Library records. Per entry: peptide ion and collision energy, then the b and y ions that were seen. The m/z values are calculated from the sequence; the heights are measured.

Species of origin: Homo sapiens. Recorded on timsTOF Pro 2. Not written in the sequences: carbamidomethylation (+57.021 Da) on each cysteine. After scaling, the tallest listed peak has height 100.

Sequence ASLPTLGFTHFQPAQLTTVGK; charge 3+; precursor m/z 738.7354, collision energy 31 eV
-----
972.023  100 (y(18)^2),
816.431  88 (y(15)^2),
404.250  74 (y(4)),
923.497  73 (y(17)^2),
872.973  64 (y(16)^2),
1028.565  57 (y(19)^2),
583.345  56 (b(6)),
650.838  56 (b(12)^2),
640.366  49 (b(7)),
787.920  48 (y(14)^2),
714.386  43 (y(13)^2),
663.862  41 (y(12)^2),
746.441  41 (y(7)),
457.769  40 (y(9)^2),
505.298  40 (y(5)),
369.213  29 (b(4)),
734.883  29 (b(14)^2),
914.531  25 (y(9)),
699.364  25 (b(13)^2),
855.454  25 (b(16)^2),
1300.668  25 (b(12)),
817.478  21 (y(8)),
1042.589  19 (y(10)),
618.382  8 (y(6)),
1034.547  8 (b(20)^2)
-----

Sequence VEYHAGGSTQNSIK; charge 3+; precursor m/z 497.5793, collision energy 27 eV
-----
696.331  100 (y(13)^2),
962.490  44 (y(10)),
891.453  40 (y(9)),
631.810  39 (y(12)^2),
357.664  33 (b(7)^2),
481.749  27 (y(10)^2),
265.124  26 (b(4)^2),
300.642  26 (b(5)^2),
550.278  25 (y(11)^2),
690.378  24 (y(6)),
616.271  22 (b(12)^2),
401.180  21 (b(8)^2),
714.321  21 (b(7)),
834.432  21 (y(8)),
589.330  20 (y(5)),
902.400  17 (b(9)),
229.118  17 (b(2)),
1231.534  16 (b(12)),
529.241  16 (b(4)),
801.353  16 (b(8)),
777.410  14 (y(7)),
347.229  12 (y(3)),
1099.549  11 (y(11)),
461.272  10 (y(4)),
1030.459  9 (b(10)),
260.197  8 (y(2)),
600.278  7 (b(5)),
1144.502  7 (b(11)),
657.299  7 (b(6))
-----

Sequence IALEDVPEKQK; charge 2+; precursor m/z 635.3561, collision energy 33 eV
-----
542.282  100 (b(5)),
629.362  87 (y(5)),
738.403  87 (b(7)),
403.266  84 (y(3)),
298.213  71 (b(3)),
1156.621  63 (y(10)),
843.457  56 (y(7)),
641.350  48 (b(6)),
728.430  41 (y(6)),
275.171  40 (y(2)),
972.500  38 (y(8)),
532.309  34 (y(4)),
1085.584  16 (y(9))
-----

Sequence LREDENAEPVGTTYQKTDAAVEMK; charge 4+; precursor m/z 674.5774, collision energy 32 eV
-----
869.938  100 (y(16)^2),
828.385  90 (b(7)),
757.348  81 (b(6)),
514.262  67 (b(4)),
821.411  59 (y(15)^2),
643.305  47 (b(5)),
414.696  41 (b(7)^2),
957.427  40 (b(8)),
642.319  37 (y(11)^2),
577.278  34 (b(10)^2),
743.366  34 (y(13)^2),
379.177  32 (b(6)^2),
771.877  30 (y(14)^2),
1091.520  28 (y(20)^2),
479.217  26 (b(8)^2),
763.365  26 (y(7)),
407.196  24 (y(3)),
852.397  22 (b(15)^2),
934.459  21 (y(17)^2),
278.153  20 (y(2)),
692.842  19 (y(12)^2),
399.235  18 (b(3)),
788.368  18 (b(14)^2),
648.339  17 (y(6)),
506.264  13 (y(4)),
992.508  12 (y(9)),
864.413  9 (y(8)),
577.301  8 (y(5)),
1120.567  4 (y(10))
-----